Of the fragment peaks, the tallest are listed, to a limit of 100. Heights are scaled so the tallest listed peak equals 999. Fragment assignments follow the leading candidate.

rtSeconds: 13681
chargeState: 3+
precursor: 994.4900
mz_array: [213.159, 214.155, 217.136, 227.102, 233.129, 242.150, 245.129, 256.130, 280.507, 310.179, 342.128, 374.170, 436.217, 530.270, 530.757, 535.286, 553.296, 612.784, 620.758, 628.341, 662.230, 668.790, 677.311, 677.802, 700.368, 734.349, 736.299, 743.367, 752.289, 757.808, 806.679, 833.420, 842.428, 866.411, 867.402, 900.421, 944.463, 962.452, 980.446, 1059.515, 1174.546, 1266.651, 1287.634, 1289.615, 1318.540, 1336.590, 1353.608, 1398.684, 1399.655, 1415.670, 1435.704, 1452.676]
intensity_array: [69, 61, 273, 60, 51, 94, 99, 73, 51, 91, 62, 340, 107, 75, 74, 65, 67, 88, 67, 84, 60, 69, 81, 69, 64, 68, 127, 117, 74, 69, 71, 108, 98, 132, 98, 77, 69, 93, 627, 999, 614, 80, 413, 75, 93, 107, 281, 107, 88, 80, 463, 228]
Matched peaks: {"213.159": "int VL", "214.155": "int LQ-CO", "227.102": "int PE", "242.150": "int LQ", "245.129": "int PF", "342.128": "int DPE", "374.170": "int PFE", "530.270": "y9 2+", "734.349": "y6", "736.299": "b7-NH3", "833.420": "y7", "866.411": "b8", "944.463": "y8-H2O", "962.452": "y8", "980.446": "b9", "1059.515": "y9", "1174.546": "y10", "1287.634": "y11", "1336.590": "b12-NH3", "1353.608": "b12", "1398.684": "y12-NH3", "1415.670": "y12", "1452.676": "b13"}
Peptide candidates: {"PGSSYFNLNPFEVLQIDPEVTDEEIK at M+1": "probable"}
Molecular formula: C135H202N30O46
Matched intensity: 63%
Cleavages seen: 11 of 25
From protein: DnaJ homolog subfamily C member 8 (DNAJC8, O75937)
Location: 49-74
Taxon: Homo sapiens
Residues the ladder does not order: P1-L8, P10-E12, T21-K26

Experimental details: The origin of the sample is Homo sapiens. The sample: material: cultured cells; medium: RPMI 1640 with 10% fetal calf serum. Enzymatic digestion was performed using trypsin. Fragmentation technique: HCD.